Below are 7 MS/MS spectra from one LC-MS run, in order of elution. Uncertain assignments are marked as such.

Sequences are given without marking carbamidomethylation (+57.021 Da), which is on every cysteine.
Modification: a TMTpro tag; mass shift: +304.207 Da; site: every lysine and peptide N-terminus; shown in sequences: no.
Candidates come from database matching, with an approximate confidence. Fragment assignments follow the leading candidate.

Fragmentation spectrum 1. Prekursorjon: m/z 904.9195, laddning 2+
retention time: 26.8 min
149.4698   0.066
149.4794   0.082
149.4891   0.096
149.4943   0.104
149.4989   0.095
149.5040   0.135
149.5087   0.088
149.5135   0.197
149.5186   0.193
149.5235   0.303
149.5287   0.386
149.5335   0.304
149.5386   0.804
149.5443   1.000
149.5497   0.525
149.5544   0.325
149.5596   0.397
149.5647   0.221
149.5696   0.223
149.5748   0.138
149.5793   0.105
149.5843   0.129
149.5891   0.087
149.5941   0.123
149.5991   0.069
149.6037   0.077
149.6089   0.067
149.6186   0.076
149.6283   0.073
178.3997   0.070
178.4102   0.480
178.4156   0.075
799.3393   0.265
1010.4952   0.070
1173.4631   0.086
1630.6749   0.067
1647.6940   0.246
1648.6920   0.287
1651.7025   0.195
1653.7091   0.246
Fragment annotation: 799.3393 y6; 1010.4952 b6; 1173.4631 y9
Best match: TMVCVDNSEYMR - 55% / something else - 45%

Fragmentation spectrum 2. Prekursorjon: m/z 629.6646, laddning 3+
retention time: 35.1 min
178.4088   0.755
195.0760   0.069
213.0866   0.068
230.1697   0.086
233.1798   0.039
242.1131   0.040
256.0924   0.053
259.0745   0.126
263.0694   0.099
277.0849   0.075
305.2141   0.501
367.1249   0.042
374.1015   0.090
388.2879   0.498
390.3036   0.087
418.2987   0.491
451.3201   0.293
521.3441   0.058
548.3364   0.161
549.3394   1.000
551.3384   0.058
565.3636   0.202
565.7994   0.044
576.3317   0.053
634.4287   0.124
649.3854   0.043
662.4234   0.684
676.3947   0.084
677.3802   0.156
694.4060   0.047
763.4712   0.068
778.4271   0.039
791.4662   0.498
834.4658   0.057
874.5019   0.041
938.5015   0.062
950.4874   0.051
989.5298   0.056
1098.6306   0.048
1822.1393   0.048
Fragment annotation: 195.0760 internal-T(-h2o)E-H2O; 213.0866 internal-T(-h2o)E; 256.0924 internal-DGT(-h2o); 259.0745 internal-EM(ox)-H2O; 263.0694 internal-M(ox)D; 277.0849 internal-EM(ox); 305.2141 cleaved tag; 390.3036 a1; 418.2987 b1; 451.3201 y1; 521.3441 a2; 548.3364 y2-NH3; 549.3394 b2; 565.3636 y2; 634.4287 a3; 662.4234 b3; 676.3947 y3-H2O; 677.3802 y3-NH3; 694.4060 y3; 763.4712 a4; 791.4662 b4; 834.4658 y5; 874.5019 b5-CH4SO; 938.5015 b5; 989.5298 b6-CH4SO
Best match: LMIEM(ox)DGT(-h2o)ENK - 55% / LMIEM(ox)D(-h2o)GTENK - 35%

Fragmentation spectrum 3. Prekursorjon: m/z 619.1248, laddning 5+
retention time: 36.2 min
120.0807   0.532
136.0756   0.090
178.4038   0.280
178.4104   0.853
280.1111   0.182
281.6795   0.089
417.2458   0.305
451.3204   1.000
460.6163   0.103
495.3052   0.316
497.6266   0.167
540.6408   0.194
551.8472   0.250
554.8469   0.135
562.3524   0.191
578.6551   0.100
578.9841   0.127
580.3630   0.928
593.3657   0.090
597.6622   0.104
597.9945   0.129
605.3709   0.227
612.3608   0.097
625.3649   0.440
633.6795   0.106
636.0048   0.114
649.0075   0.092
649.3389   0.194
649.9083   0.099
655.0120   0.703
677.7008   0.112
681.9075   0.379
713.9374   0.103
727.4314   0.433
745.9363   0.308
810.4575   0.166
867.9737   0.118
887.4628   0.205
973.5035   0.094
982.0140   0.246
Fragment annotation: 120.0807 immonium F; 281.6795 y2-H2O++; 417.2458 b5+++; 451.3204 y1; 495.3052 b3++; 497.6266 b7+++; 540.6408 b8+++; 551.8472 b4++; 562.3524 y2-H2O; 578.9841 b9+++; 580.3630 y2; 597.9945 b10+++; 625.3649 b5++; 636.0048 b11+++; 655.0120 b12+++; 681.9075 b6++; 727.4314 y3; 745.9363 b7++; 810.4575 b8++; 867.9737 b9++; 887.4628 y4; 973.5035 b12-NH3++; 982.0140 b12++
Best match: KHDIM(ox)IQEN(deam)GNGLECFEK - 90% / KHDIM(ox)IQENGN(deam)GLECFEK - 10%
Order taken from the database: K1-D3, L13-E14

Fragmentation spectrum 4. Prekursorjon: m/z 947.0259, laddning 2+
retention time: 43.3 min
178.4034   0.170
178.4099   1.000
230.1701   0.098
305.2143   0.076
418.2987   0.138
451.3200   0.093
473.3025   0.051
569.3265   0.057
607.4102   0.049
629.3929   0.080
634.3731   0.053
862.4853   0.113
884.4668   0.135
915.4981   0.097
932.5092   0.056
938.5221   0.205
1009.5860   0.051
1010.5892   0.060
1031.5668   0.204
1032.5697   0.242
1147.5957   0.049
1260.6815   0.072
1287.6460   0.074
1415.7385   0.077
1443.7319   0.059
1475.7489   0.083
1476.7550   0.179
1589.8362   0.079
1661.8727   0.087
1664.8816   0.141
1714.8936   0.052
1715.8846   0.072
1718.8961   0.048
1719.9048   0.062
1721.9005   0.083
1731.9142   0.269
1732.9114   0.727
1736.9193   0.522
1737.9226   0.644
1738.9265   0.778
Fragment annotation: 305.2143 cleaved tag; 418.2987 b1; 451.3200 y1; 607.4102 y3; 634.3731 b3; 862.4853 b5; 1031.5668 y7; 1032.5697 y7 M+1; 1475.7489 y11
Best match: LSEIDVSSEGVK plus a sodium ion in place of a proton (+21.982 Da), site not determined - 40% / something else - 60%

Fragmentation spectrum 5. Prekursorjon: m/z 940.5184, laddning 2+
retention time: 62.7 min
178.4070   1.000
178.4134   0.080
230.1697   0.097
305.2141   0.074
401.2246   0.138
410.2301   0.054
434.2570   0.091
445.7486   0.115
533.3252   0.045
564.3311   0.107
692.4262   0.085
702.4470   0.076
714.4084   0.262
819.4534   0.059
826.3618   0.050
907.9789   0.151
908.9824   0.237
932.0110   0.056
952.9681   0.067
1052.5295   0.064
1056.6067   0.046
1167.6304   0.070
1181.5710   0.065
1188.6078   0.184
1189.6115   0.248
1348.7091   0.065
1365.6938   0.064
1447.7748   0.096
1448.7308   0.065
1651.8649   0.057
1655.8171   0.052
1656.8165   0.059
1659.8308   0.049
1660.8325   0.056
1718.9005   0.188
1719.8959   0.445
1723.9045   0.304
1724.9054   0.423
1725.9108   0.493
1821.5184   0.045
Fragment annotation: 305.2141 cleaved tag; 434.2570 b1; 533.3252 b2; 692.4262 y4; 932.0110 parent-NH3++; 1167.6304 y8-NH3; 1188.6078 b7; 1189.6115 b7 M+1
Best match: EVYELLDSPGK plus a sodium ion in place of a proton (+21.982 Da), site not determined - 30% / something else - 70%

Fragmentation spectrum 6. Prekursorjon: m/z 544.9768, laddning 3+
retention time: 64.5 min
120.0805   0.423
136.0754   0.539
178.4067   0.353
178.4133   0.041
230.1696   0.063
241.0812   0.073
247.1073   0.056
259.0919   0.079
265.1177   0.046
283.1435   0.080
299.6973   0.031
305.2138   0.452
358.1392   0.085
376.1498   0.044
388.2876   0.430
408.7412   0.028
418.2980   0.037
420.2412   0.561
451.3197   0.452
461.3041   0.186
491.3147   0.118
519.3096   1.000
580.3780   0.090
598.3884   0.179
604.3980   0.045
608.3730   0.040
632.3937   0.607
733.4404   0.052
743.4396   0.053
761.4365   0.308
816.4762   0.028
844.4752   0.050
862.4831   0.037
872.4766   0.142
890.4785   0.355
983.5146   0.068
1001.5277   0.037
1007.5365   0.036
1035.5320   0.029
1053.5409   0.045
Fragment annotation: none made
Best match: unassigned

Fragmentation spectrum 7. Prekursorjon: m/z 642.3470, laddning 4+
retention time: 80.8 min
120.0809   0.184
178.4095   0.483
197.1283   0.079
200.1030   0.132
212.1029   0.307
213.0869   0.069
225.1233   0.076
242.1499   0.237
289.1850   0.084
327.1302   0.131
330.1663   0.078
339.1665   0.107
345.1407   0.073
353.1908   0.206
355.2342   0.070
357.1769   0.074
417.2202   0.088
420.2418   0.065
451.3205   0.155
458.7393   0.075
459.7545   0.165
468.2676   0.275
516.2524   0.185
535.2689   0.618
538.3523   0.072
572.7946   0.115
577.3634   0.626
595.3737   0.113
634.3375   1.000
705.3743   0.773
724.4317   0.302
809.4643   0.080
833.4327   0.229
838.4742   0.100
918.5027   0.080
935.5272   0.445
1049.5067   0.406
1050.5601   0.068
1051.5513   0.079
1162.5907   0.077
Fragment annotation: none made
Best match: unassigned

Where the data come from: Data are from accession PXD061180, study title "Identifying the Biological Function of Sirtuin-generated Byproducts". Sample: Homo sapiens. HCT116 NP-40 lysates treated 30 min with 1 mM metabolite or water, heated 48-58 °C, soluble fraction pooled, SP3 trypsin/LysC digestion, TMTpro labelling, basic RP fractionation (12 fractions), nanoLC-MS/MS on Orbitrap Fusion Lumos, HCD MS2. The sample: strain: HCT116; material: cell lysate; extract: soluble fraction after 48-58 °C heat gradient; multiplexed treatments: water control, O-acetyl-ADP-ribose, ADP-ribose, nicotinamide, NAD, AMP (1 mM each). Digested with trypsin. Measured on Orbitrap Fusion Lumos (HCD).